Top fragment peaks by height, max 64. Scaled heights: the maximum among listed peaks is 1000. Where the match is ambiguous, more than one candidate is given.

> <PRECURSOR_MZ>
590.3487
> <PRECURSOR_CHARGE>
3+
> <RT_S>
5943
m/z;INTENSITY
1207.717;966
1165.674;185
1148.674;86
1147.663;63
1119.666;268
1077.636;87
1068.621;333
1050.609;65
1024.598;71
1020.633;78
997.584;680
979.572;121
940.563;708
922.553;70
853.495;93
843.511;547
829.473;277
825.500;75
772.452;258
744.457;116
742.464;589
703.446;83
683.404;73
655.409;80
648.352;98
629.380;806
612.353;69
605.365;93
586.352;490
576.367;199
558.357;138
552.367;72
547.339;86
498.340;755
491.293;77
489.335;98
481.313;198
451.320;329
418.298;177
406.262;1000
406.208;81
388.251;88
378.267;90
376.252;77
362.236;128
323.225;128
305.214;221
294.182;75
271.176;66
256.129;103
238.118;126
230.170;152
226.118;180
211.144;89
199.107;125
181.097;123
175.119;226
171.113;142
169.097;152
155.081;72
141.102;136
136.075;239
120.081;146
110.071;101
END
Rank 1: [+304.2071]-TPTPAGPTIMPLIR - confident, 99%
Formula: C74[13C]7H138N18[15N]2O21S
Error: +0.1 ppm
Bond coverage: 10 of 13
Precursor neutral mass: 1768.024 Da
Residues whose order the peaks leave open: P2-T3, P11-I13
Fragment matches: [(141.102, "int PA-CO"), (155.081, "int GP"), (169.097, "int PA"), (171.113, "int PT-CO"), (175.119, "y1"), (181.097, "int PT-H2O"), (199.107, "int PT"), (211.144, "int PL"), (226.118, "int PAG"), (238.118, "int GPT-H2O"), (256.129, "int GPT"), (271.176, "y2-NH3"), (305.214, "tag ion"), (378.267, "a1"), (406.262, "b1"), (481.313, "y4-NH3"), (498.340, "y4"), (576.367, "a3"), (586.352, "b3-H2O"), (612.353, "y5-NH3"), (629.380, "y5"), (683.404, "b4-H2O"), (742.464, "y6"), (744.457, "a5"), (772.452, "b5"), (825.500, "y7-H2O"), (829.473, "b6"), (843.511, "y7"), (922.553, "y8-H2O"), (940.563, "y8"), (979.572, "y9-H2O"), (997.584, "y9"), (1050.609, "y10-H2O"), (1068.621, "y10"), (1147.663, "y11-H2O"), (1148.674, "y11-H2O 13C"), (1165.674, "y11")]

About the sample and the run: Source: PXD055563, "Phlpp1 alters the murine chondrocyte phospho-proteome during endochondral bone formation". The sample material stems from Mus musculus. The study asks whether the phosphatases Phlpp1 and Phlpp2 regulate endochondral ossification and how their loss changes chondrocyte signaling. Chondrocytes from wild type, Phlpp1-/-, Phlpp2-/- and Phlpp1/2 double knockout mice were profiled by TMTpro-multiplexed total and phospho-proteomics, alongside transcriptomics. Enzyme used for proteolysis: trypsin. For these measurements the instrument was Orbitrap Fusion Lumos.